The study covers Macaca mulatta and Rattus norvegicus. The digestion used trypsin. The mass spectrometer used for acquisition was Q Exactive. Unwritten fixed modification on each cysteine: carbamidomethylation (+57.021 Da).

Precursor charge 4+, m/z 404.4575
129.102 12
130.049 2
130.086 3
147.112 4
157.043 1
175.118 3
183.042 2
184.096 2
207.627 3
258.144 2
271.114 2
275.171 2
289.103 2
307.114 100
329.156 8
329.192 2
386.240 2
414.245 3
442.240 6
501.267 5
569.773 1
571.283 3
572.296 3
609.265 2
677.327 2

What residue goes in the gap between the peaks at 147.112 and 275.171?
Delta = 128.059; match: glutamine (Q) (residue mass 128.059).

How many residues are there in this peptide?
Length: 14 residues.

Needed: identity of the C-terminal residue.
Lysine, symbol K.

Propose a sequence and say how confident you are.
GRDLEQTDKAPEQK (99%)

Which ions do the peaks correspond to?
129.102 is y1-H2O+ | 130.086 is y1-NH3+ | 147.112 is y1+ | 258.144 is y2-NH3+ | 275.171 is y2+ | 329.156 is b3+ | 414.245 is a4+ | 442.240 is b4+ | 501.267 is y4+ | 571.283 is b5+ | 572.296 is y5+